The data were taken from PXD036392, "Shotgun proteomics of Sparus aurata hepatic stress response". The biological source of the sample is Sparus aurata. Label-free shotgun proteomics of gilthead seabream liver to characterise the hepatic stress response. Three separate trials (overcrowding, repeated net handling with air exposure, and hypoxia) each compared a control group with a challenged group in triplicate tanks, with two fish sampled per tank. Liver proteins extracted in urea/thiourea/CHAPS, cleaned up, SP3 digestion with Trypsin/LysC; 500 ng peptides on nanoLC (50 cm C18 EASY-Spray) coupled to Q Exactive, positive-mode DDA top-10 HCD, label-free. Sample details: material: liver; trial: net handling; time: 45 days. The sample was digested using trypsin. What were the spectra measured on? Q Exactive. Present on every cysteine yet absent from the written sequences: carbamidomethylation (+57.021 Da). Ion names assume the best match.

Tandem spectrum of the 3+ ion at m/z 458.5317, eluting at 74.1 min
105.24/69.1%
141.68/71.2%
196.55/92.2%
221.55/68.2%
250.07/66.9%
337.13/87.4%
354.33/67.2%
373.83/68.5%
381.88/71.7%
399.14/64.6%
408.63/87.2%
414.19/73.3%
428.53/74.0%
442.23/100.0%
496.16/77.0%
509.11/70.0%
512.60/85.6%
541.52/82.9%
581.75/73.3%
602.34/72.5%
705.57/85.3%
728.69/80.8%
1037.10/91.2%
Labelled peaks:
- 414.19: y8²⁺
First choice: ESDSQNPDAPEGK (possible)